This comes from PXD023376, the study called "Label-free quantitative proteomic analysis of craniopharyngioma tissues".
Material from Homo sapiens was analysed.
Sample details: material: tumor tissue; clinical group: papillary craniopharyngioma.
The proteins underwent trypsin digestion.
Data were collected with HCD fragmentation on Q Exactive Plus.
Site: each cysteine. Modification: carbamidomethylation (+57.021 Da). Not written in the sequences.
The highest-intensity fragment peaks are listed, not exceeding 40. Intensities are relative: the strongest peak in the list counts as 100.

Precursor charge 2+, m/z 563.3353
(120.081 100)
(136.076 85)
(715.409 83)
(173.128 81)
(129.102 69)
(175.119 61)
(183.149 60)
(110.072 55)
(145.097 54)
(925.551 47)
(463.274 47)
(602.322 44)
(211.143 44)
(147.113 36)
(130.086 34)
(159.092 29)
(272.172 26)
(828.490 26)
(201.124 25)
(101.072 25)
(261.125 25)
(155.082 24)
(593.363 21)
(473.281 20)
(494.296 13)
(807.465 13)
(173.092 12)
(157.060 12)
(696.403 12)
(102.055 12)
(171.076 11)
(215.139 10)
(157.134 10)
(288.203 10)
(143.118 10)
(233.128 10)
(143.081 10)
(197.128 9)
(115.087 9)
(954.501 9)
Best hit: SLPLLEGQIR 0.99
Mods: none; Monoisotopic mass: 1124.6554 Da; Error: +0.6 ppm; Backbone bonds with an ion: 7 of 9; Taxon: Homo sapiens; Neutral mass: 1124.656 Da; Order not shown by the fragments: S1-L2, G7-Q8
Fragment annotation:
(120.081 100) "unassigned"
(136.076 85) "unassigned"
(715.409 83) "y6"
(173.128 81) "a2"
(129.102 69) "unassigned"
(175.119 61) "y1"
(183.149 60) "unassigned"
(110.072 55) "unassigned"
(145.097 54) "unassigned"
(925.551 47) "y8"
(463.274 47) "y8^2"
(602.322 44) "y5"
(211.143 44) "unassigned"
(147.113 36) "unassigned"
(130.086 34) "unassigned"
(159.092 29) "unassigned"
(272.172 26) "unassigned"
(828.490 26) "y7"
(201.124 25) "b2"
(101.072 25) "Imm-Q"
(261.125 25) "unassigned"
(155.082 24) "unassigned"
(593.363 21) "unassigned"
(473.281 20) "y4"
(494.296 13) "unassigned"
(807.465 13) "unassigned"
(173.092 12) "unassigned"
(157.060 12) "unassigned"
(696.403 12) "unassigned"
(102.055 12) "Imm-E"
(171.076 11) "unassigned"
(215.139 10) "unassigned"
(157.134 10) "unassigned"
(288.203 10) "y2"
(143.118 10) "unassigned"
(233.128 10) "unassigned"
(143.081 10) "unassigned"
(197.128 9) "unassigned"
(115.087 9) "unassigned"
(954.501 9) "unassigned"